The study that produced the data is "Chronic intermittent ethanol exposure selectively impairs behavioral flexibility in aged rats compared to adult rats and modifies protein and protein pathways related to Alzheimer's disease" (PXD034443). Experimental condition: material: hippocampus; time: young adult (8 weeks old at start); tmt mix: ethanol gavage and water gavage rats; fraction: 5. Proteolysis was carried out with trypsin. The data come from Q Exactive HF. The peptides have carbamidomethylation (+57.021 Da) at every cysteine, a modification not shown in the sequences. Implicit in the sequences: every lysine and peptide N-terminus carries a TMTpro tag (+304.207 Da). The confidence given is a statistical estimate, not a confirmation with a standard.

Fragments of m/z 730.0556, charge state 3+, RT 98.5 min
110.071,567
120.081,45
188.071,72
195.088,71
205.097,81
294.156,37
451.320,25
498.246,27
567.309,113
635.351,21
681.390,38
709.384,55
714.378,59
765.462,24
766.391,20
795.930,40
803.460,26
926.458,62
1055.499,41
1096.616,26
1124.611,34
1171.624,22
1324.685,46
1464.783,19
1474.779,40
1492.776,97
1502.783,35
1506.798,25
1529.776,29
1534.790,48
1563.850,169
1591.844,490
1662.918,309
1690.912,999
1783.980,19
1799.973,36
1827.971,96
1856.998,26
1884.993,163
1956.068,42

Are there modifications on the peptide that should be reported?
No, none.

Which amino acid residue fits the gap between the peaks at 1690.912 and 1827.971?
A difference of 137.059 is observed; it matches histidine (H), residue mass 137.059.

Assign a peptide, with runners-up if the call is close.
FDFPDELRPAVVHGVW, near certain, 99%

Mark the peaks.
b12 (1690.91), immonium H (110.07), b11 (1591.84), a12 (1662.92), a11 (1563.85), b14 (1884.99), b2 (567.31), b10 (1492.78), b13 (1827.97), y1 (205.10), int HG (195.09), b5 (926.46), b3 (714.38), b8 (1324.69), immonium F (120.08), b6 (1055.50), y13 (1474.78), int VHG (294.16), a13 (1799.97), y4 (498.25), a14 (1857.00), a10 (1464.78)

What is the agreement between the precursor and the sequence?
The theoretical m/z is 730.0552, which gives an error of +0.6 ppm.

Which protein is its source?
Myelin-associated glycoprotein (Mag, P07722), residues 44 to 59.

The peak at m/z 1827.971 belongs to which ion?
The signal at m/z 1827.971 corresponds to b13, namely the first 13 residues (FDFPDELRPAVVH), charge 1+.